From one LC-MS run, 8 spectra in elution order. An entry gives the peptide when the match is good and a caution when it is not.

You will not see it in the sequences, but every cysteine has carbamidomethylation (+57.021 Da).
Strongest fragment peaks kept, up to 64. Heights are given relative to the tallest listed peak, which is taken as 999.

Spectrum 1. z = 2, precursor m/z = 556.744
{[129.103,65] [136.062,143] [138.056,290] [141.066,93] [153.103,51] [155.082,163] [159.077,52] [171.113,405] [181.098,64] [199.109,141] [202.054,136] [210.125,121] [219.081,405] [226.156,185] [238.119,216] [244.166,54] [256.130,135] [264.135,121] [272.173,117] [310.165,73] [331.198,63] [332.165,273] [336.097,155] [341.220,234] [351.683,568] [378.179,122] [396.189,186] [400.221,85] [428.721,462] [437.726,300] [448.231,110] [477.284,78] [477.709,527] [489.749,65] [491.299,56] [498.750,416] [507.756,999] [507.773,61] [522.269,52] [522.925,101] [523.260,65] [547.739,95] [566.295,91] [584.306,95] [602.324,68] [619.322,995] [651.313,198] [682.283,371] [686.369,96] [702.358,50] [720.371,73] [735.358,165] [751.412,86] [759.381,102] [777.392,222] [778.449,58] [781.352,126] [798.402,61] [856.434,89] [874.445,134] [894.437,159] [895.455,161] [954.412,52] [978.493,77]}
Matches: {"GTPGT(ph)PSYPR": "50%", "GT(ph)PGTPSYPR": "50%"}
Too few site-determining ions to place the modification firmly.
Taxon: Homo sapiens
Fragment assignments (first sequence):
{[129.103,65][unknown] [136.062,143][unknown] [138.056,290][unknown] [141.066,93][b2-H2O] [153.103,51][unknown] [155.082,163][int(PG)] [159.077,52][b2] [171.113,405][int(TP-CO)] [181.098,64][int(TP-H2O)] [199.109,141][int(TP)] [202.054,136][unknown] [210.125,121][unknown] [219.081,405][unknown] [226.156,185][unknown] [238.119,216][b3-H2O] [244.166,54][unknown] [256.130,135][b3] [264.135,121][unknown] [272.173,117][y2] [310.165,73][y5²⁺] [331.198,63][unknown] [332.165,273][unknown] [336.097,155][int(PGT(ph))] [341.220,234][unknown] [351.683,568][y6-H3PO4²⁺] [378.179,122][unknown] [396.189,186][b5-H3PO4] [400.221,85][unknown] [428.721,462][y8-H3PO4²⁺] [437.726,300][unknown] [448.231,110][unknown] [477.284,78][unknown] [477.709,527][y8²⁺] [489.749,65][unknown] [491.299,56][unknown] [498.750,416][unknown] [507.756,999][precursor-H3PO4²⁺] [507.773,61][unknown] [522.269,52][y4] [522.925,101][unknown] [523.260,65][unknown] [547.739,95][precursor-H2O²⁺] [566.295,91][unknown] [584.306,95][unknown] [602.324,68][unknown] [619.322,995][y5] [651.313,198][unknown] [682.283,371][unknown] [686.369,96][unknown] [702.358,50][y6-H3PO4] [720.371,73][unknown] [735.358,165][unknown] [751.412,86][unknown] [759.381,102][y7-H3PO4] [777.392,222][unknown] [778.449,58][unknown] [781.352,126][unknown] [798.402,61][unknown] [856.434,89][y8-H3PO4] [874.445,134][unknown] [894.437,159][unknown] [895.455,161][unknown] [954.412,52][y8] [978.493,77][unknown]}

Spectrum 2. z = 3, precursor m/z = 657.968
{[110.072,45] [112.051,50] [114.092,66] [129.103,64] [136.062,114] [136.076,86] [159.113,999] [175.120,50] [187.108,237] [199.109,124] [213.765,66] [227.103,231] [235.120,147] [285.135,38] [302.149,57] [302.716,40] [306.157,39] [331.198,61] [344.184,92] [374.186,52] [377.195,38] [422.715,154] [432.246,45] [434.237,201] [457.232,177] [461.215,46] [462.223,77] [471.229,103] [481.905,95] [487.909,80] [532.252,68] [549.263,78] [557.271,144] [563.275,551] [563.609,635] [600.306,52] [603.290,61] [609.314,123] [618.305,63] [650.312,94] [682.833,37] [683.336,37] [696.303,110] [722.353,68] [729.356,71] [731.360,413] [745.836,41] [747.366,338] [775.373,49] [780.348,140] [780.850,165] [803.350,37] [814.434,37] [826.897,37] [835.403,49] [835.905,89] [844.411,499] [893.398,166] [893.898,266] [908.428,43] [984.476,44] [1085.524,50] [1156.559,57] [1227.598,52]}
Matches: {"SVPEPHAATAS(ph)PPTDGTTR": "90%", "SVPEPHAAT(ph)ASPPTDGTTR": "5%"}
Too few site-determining ions to place the modification firmly.
PTMs: phosphorylation on S11
Molecular formula: C79H127N24O33P
Calculated monoisotopic mass: 1970.8735 Da
Share of listed intensity explained: 59%
Bond coverage: 8 of 18
Taxon: Homo sapiens
Fragment assignments (first sequence):
{[110.072,45][imm(H)] [112.051,50][unknown] [114.092,66][unknown] [129.103,64][unknown] [136.062,114][unknown] [136.076,86][unknown] [159.113,999][a2] [175.120,50][y1] [187.108,237][b2] [199.109,124][int(PT)] [213.765,66][unknown] [227.103,231][int(PE)] [235.120,147][int(PH)] [285.135,38][unknown] [302.149,57][unknown] [302.716,40][unknown] [306.157,39][int(PHA)] [331.198,61][unknown] [344.184,92][unknown] [374.186,52][y7²⁺] [377.195,38][int(PHAA)] [422.715,154][y8²⁺] [432.246,45][unknown] [434.237,201][y4] [457.232,177][unknown] [461.215,46][int(PEPH)] [462.223,77][unknown] [471.229,103][unknown] [481.905,95][unknown] [487.909,80][unknown] [532.252,68][int(PEPHA)] [549.263,78][y5] [557.271,144][unknown] [563.275,551][unknown] [563.609,635][unknown] [600.306,52][unknown] [603.290,61][int(PEPHAA)] [609.314,123][unknown] [618.305,63][unknown] [650.312,94][y6] [682.833,37][y14-H3PO4²⁺] [683.336,37][y14-H3PO4²⁺ 13C] [696.303,110][unknown] [722.353,68][unknown] [729.356,71][y7-H2O] [731.360,413][y15-H3PO4²⁺] [745.836,41][unknown] [747.366,338][y7] [775.373,49][unknown] [780.348,140][y15²⁺] [780.850,165][y15²⁺ 13C] [803.350,37][unknown] [814.434,37][unknown] [826.897,37][unknown] [835.403,49][unknown] [835.905,89][unknown] [844.411,499][y8] [893.398,166][y17²⁺] [893.898,266][y17²⁺ 13C] [908.428,43][unknown] [984.476,44][y10-H3PO4] [1085.524,50][y11-H3PO4] [1156.559,57][y12-H3PO4] [1227.598,52][y13-H3PO4]}

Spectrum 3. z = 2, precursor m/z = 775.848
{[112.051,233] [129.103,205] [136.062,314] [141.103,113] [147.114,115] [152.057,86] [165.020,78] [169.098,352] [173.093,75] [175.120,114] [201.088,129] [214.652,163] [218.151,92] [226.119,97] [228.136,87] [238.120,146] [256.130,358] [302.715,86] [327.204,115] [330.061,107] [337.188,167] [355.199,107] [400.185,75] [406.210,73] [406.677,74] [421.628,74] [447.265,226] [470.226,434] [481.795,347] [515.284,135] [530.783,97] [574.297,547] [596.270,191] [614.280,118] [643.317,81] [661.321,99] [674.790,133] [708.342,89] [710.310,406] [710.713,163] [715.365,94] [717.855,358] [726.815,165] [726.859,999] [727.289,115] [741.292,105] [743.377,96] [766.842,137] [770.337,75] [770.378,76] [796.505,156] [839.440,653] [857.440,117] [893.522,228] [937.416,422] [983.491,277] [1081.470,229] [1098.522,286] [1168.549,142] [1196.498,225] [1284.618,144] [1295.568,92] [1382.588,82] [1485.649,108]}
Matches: {"PASVDGSPVS(ph)PSTNR": "99%"}
PTMs: phosphorylation on S10
Molecular formula: C60H100N19O27P
Calculated monoisotopic mass: 1549.6774 Da
Share of listed intensity explained: 55%
Bond coverage: 8 of 14
Taxon: Homo sapiens
Fragment assignments:
{[112.051,233][unknown] [129.103,205][unknown] [136.062,314][unknown] [141.103,113][a2] [147.114,115][unknown] [152.057,86][unknown] [165.020,78][unknown] [169.098,352][b2] [173.093,75][unknown] [175.120,114][y1] [201.088,129][unknown] [214.652,163][unknown] [218.151,92][unknown] [226.119,97][unknown] [228.136,87][a3] [238.120,146][b3-H2O] [256.130,358][b3] [302.715,86][unknown] [327.204,115][a4] [330.061,107][unknown] [337.188,167][b4-H2O] [355.199,107][b4] [400.185,75][int(PSTN)] [406.210,73][unknown] [406.677,74][unknown] [421.628,74][unknown] [447.265,226][unknown] [470.226,434][b5] [481.795,347][unknown] [515.284,135][unknown] [530.783,97][unknown] [574.297,547][y5] [596.270,191][b7-H2O] [614.280,118][b7] [643.317,81][y6-H3PO4] [661.321,99][unknown] [674.790,133][unknown] [708.342,89][unknown] [710.310,406][unknown] [710.713,163][unknown] [715.365,94][unknown] [717.855,358][unknown] [726.815,165][unknown] [726.859,999][precursor-H3PO4²⁺] [727.289,115][unknown] [741.292,105][y6] [743.377,96][unknown] [766.842,137][precursor-H2O²⁺] [770.337,75][unknown] [770.378,76][unknown] [796.505,156][unknown] [839.440,653][y8-H3PO4] [857.440,117][unknown] [893.522,228][unknown] [937.416,422][y8] [983.491,277][y10-H3PO4] [1081.470,229][y10] [1098.522,286][y11-H3PO4] [1168.549,142][unknown] [1196.498,225][y11] [1284.618,144][y13-H3PO4] [1295.568,92][y12] [1382.588,82][y13] [1485.649,108][unknown]}

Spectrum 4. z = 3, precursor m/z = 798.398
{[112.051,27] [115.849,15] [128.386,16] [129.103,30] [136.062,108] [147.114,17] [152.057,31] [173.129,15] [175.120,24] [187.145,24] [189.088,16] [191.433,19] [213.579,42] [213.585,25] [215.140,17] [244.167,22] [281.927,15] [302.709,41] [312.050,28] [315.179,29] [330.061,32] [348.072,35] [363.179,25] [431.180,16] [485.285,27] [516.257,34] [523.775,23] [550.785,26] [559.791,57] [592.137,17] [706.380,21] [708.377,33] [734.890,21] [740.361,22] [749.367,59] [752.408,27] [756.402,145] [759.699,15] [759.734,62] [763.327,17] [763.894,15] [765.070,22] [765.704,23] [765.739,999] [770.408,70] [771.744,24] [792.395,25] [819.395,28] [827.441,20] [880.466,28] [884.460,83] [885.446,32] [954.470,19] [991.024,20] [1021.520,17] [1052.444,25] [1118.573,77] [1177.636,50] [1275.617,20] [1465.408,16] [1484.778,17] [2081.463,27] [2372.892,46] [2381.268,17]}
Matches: {"ASRPLSAS(ph)QPSLPHGAPGPAASTR": "50%", "ASRPLS(ph)ASQPSLPHGAPGPAASTR": "40%"}
Too few site-determining ions to place the modification firmly.
Taxon: Homo sapiens
Fragment assignments (first sequence):
{[112.051,27][unknown] [115.849,15][unknown] [128.386,16][unknown] [129.103,30][unknown] [136.062,108][unknown] [147.114,17][unknown] [152.057,31][unknown] [173.129,15][unknown] [175.120,24][y1] [187.145,24][unknown] [189.088,16][int(ST)] [191.433,19][unknown] [213.579,42][unknown] [213.585,25][unknown] [215.140,17][unknown] [244.167,22][unknown] [281.927,15][unknown] [302.709,41][unknown] [312.050,28][unknown] [315.179,29][b3] [330.061,32][unknown] [348.072,35][unknown] [363.179,25][int(PHGA)] [431.180,16][unknown] [485.285,27][unknown] [516.257,34][unknown] [523.775,23][unknown] [550.785,26][y12-H2O²⁺] [559.791,57][y12²⁺] [592.137,17][unknown] [706.380,21][b14-H3PO4²⁺] [708.377,33][y15²⁺] [734.890,21][b15-H3PO4²⁺] [740.361,22][unknown] [749.367,59][unknown] [752.408,27][b8-H3PO4] [756.402,145][y8] [759.699,15][unknown] [759.734,62][unknown] [763.327,17][unknown] [763.894,15][y16-NH3²⁺] [765.070,22][unknown] [765.704,23][unknown] [765.739,999][precursor-H3PO4³⁺] [770.408,70][b16-H3PO4²⁺] [771.744,24][unknown] [792.395,25][precursor-H2O³⁺] [819.395,28][b16²⁺] [827.441,20][y9] [880.466,28][b9-H3PO4] [884.460,83][y10] [885.446,32][unknown] [954.470,19][unknown] [991.024,20][y21-H3PO4²⁺] [1021.520,17][y11] [1052.444,25][unknown] [1118.573,77][y12] [1177.636,50][b12-H3PO4] [1275.617,20][b12] [1465.408,16][unknown] [1484.778,17][unknown] [2081.463,27][unknown] [2372.892,46][unknown] [2381.268,17][unknown]}

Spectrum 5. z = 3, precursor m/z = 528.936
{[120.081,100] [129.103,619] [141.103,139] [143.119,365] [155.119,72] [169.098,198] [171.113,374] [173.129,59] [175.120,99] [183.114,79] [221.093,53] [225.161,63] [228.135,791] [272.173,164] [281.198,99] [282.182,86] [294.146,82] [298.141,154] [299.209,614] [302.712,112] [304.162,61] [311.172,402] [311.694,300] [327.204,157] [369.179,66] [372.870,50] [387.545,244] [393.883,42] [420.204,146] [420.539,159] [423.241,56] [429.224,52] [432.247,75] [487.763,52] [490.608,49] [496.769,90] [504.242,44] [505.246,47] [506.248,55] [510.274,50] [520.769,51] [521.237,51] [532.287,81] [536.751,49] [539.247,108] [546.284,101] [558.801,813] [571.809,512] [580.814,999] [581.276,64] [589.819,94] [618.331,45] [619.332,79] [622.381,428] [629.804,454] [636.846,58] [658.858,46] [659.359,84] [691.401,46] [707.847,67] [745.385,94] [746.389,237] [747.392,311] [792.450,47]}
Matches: {"GLGVPAEATS(ph)PPRPR": "95%"}
PTMs: phosphorylation on S10
Molecular formula: C65H110N21O23P
Calculated monoisotopic mass: 1583.7821 Da
Share of listed intensity explained: 51%
Bond coverage: 7 of 14
Taxon: Homo sapiens
Fragment assignments:
{[120.081,100][unknown] [129.103,619][unknown] [141.103,139][int(PA-CO)] [143.119,365][a2] [155.119,72][unknown] [169.098,198][int(PA)] [171.113,374][b2] [173.129,59][unknown] [175.120,99][y1] [183.114,79][unknown] [221.093,53][unknown] [225.161,63][unknown] [228.135,791][b3] [272.173,164][y2] [281.198,99][unknown] [282.182,86][unknown] [294.146,82][unknown] [298.141,154][int(PAE)] [299.209,614][a4] [302.712,112][unknown] [304.162,61][unknown] [311.172,402][unknown] [311.694,300][y5²⁺] [327.204,157][b4] [369.179,66][int(PAEA)] [372.870,50][unknown] [387.545,244][unknown] [393.883,42][unknown] [420.204,146][unknown] [420.539,159][unknown] [423.241,56][unknown] [429.224,52][unknown] [432.247,75][y8-H3PO4²⁺] [487.763,52][unknown] [490.608,49][unknown] [496.769,90][y9-H3PO4²⁺] [504.242,44][unknown] [505.246,47][unknown] [506.248,55][unknown] [510.274,50][unknown] [520.769,51][unknown] [521.237,51][unknown] [532.287,81][y10-H3PO4²⁺] [536.751,49][y9-H2O²⁺] [539.247,108][unknown] [546.284,101][unknown] [558.801,813][unknown] [571.809,512][unknown] [580.814,999][y11-H3PO4²⁺] [581.276,64][y10²⁺] [589.819,94][unknown] [618.331,45][unknown] [619.332,79][unknown] [622.381,428][y5] [629.804,454][y11²⁺] [636.846,58][unknown] [658.858,46][y13-H3PO4²⁺] [659.359,84][unknown] [691.401,46][y6-H3PO4] [707.847,67][y13²⁺] [745.385,94][unknown] [746.389,237][unknown] [747.392,311][unknown] [792.450,47][y7-H3PO4]}

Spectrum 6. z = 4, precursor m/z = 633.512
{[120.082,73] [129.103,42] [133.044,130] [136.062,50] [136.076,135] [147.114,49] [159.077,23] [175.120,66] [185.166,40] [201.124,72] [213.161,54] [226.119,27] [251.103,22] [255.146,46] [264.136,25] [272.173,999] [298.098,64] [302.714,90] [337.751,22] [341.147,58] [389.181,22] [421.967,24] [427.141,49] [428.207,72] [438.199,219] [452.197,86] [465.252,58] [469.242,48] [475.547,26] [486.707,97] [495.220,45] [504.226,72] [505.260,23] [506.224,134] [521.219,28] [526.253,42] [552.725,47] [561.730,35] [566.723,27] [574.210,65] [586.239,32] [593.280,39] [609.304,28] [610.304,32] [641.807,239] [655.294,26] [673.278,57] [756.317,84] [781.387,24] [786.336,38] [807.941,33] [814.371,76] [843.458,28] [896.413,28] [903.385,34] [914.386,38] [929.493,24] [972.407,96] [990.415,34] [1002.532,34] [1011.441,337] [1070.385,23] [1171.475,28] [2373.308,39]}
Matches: {"CHEFVT(ph)FSCPGADKGPASDDPR isolated at M+1": "95%"}
PTMs: phosphorylation on T6
Molecular formula: C103H153N30O39PS2
Calculated monoisotopic mass: 2529.0090 Da
Share of listed intensity explained: 50%
Bond coverage: 9 of 21
Taxon: Homo sapiens
Fragment assignments:
{[120.082,73][imm(F)] [129.103,42][unknown] [133.044,130][a1] [136.062,50][unknown] [136.076,135][unknown] [147.114,49][unknown] [159.077,23][int(AS)] [175.120,66][y1] [185.166,40][unknown] [201.124,72][unknown] [213.161,54][unknown] [226.119,27][int(PGA)] [251.103,22][unknown] [255.146,46][y2-NH3] [264.136,25][unknown] [272.173,999][y2] [298.098,64][b2] [302.714,90][unknown] [337.751,22][unknown] [341.147,58][int(PGAD)] [389.181,22][unknown] [421.967,24][unknown] [427.141,49][b3] [428.207,72][y13³⁺] [438.199,219][unknown] [452.197,86][b7-H3PO4²⁺] [465.252,58][unknown] [469.242,48][int(PGADK)] [475.547,26][unknown] [486.707,97][unknown] [495.220,45][unknown] [504.226,72][unknown] [505.260,23][unknown] [506.224,134][unknown] [521.219,28][unknown] [526.253,42][unknown] [552.725,47][unknown] [561.730,35][unknown] [566.723,27][unknown] [574.210,65][b4] [586.239,32][unknown] [593.280,39][y12²⁺] [609.304,28][unknown] [610.304,32][unknown] [641.807,239][y13²⁺] [655.294,26][unknown] [673.278,57][b5] [756.317,84][b6-H3PO4] [781.387,24][unknown] [786.336,38][unknown] [807.941,33][unknown] [814.371,76][y8] [843.458,28][unknown] [896.413,28][unknown] [903.385,34][b7-H3PO4] [914.386,38][unknown] [929.493,24][unknown] [972.407,96][unknown] [990.415,34][b8-H3PO4] [1002.532,34][unknown] [1011.441,337][unknown] [1070.385,23][b8-H2O] [1171.475,28][unknown] [2373.308,39][unknown]}

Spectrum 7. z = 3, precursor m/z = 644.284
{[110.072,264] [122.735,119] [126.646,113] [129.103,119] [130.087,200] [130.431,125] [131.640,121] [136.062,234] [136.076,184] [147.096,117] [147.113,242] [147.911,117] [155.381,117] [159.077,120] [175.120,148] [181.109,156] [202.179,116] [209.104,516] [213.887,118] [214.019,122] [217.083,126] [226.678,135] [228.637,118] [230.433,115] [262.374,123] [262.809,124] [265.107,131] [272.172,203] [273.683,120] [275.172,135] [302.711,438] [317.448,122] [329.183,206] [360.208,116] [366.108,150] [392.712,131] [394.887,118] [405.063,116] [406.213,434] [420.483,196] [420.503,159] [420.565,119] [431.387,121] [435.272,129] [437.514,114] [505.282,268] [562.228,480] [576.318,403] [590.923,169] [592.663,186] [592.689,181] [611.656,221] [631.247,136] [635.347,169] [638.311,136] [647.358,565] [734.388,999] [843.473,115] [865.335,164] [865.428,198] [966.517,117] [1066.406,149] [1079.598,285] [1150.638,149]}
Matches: {"PTS(ph)PVSTDSNMSAAVMQK": "75%", "PT(ph)SPVSTDSNMSAAVMQK": "20%"}
Too few site-determining ions to place the modification firmly.
Taxon: Homo sapiens
Fragment assignments (first sequence):
{[110.072,264][unknown] [122.735,119][unknown] [126.646,113][unknown] [129.103,119][y1-H2O] [130.087,200][y1-NH3] [130.431,125][unknown] [131.640,121][unknown] [136.062,234][unknown] [136.076,184][unknown] [147.096,117][unknown] [147.113,242][y1] [147.911,117][unknown] [155.381,117][unknown] [159.077,120][unknown] [175.120,148][unknown] [181.109,156][unknown] [202.179,116][unknown] [209.104,516][unknown] [213.887,118][unknown] [214.019,122][unknown] [217.083,126][unknown] [226.678,135][unknown] [228.637,118][unknown] [230.433,115][unknown] [262.374,123][unknown] [262.809,124][unknown] [265.107,131][unknown] [272.172,203][unknown] [273.683,120][unknown] [275.172,135][y2] [302.711,438][unknown] [317.448,122][unknown] [329.183,206][int(SAAV)] [360.208,116][unknown] [366.108,150][b3] [392.712,131][unknown] [394.887,118][unknown] [405.063,116][unknown] [406.213,434][y3] [420.483,196][unknown] [420.503,159][unknown] [420.565,119][unknown] [431.387,121][unknown] [435.272,129][unknown] [437.514,114][unknown] [505.282,268][y4] [562.228,480][b5] [576.318,403][y5] [590.923,169][unknown] [592.663,186][unknown] [592.689,181][unknown] [611.656,221][unknown] [631.247,136][b6-H2O] [635.347,169][unknown] [638.311,136][unknown] [647.358,565][y6] [734.388,999][y7] [843.473,115][unknown] [865.335,164][b8] [865.428,198][y8] [966.517,117][unknown] [1066.406,149][b10] [1079.598,285][unknown] [1150.638,149][unknown]}

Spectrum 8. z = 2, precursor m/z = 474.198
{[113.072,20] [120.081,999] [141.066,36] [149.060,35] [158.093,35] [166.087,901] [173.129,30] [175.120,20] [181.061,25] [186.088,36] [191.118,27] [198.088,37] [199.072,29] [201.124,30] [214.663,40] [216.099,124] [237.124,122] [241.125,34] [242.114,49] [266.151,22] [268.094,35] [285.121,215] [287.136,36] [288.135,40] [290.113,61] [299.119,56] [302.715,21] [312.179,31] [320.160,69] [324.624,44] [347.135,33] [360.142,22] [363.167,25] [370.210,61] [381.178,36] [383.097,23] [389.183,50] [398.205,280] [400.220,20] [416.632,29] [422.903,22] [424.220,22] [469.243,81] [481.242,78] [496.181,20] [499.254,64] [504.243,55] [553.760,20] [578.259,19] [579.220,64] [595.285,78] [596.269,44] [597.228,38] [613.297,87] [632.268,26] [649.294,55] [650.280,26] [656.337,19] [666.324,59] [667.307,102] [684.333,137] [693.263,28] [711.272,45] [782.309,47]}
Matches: {"SQS(ph)LTNAF": "98%"}
PTMs: phosphorylation on S3
Molecular formula: C37H59N10O17P
Calculated monoisotopic mass: 946.3797 Da
Share of listed intensity explained: 67%
Bond coverage: 6 of 7
Fragment assignments:
{[113.072,20][unknown] [120.081,999][imm(F)] [141.066,36][unknown] [149.060,35][unknown] [158.093,35][int(NA-CO)] [166.087,901][y1] [173.129,30][unknown] [175.120,20][unknown] [181.061,25][unknown] [186.088,36][int(NA)] [191.118,27][unknown] [198.088,37][b2-H2O] [199.072,29][b2-NH3] [201.124,30][unknown] [214.663,40][unknown] [216.099,124][b2] [237.124,122][y2] [241.125,34][unknown] [242.114,49][unknown] [266.151,22][unknown] [268.094,35][unknown] [285.121,215][b3-H3PO4] [287.136,36][int(TNA)] [288.135,40][unknown] [290.113,61][unknown] [299.119,56][unknown] [302.715,21][unknown] [312.179,31][unknown] [320.160,69][unknown] [324.624,44][unknown] [347.135,33][unknown] [360.142,22][unknown] [363.167,25][unknown] [370.210,61][unknown] [381.178,36][unknown] [383.097,23][b3] [389.183,50][unknown] [398.205,280][b4-H3PO4] [400.220,20][int(LTNA)] [416.632,29][unknown] [422.903,22][unknown] [424.220,22][unknown] [469.243,81][unknown] [481.242,78][unknown] [496.181,20][b4] [499.254,64][b5-H3PO4] [504.243,55][unknown] [553.760,20][unknown] [578.259,19][unknown] [579.220,64][b5-H2O] [595.285,78][unknown] [596.269,44][unknown] [597.228,38][b5] [613.297,87][b6-H3PO4] [632.268,26][unknown] [649.294,55][unknown] [650.280,26][unknown] [656.337,19][unknown] [666.324,59][unknown] [667.307,102][unknown] [684.333,137][b7-H3PO4] [693.263,28][b6-H2O] [711.272,45][b6] [782.309,47][b7]}

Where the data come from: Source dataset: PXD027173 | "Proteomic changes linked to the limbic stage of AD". The material is from Homo sapiens. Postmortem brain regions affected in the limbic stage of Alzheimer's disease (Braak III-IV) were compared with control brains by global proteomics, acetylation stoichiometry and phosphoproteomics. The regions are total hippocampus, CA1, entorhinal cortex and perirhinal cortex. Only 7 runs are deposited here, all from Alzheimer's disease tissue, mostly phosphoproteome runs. Protease: trypsin. Spectra were recorded on Q Exactive HF using HCD fragmentation.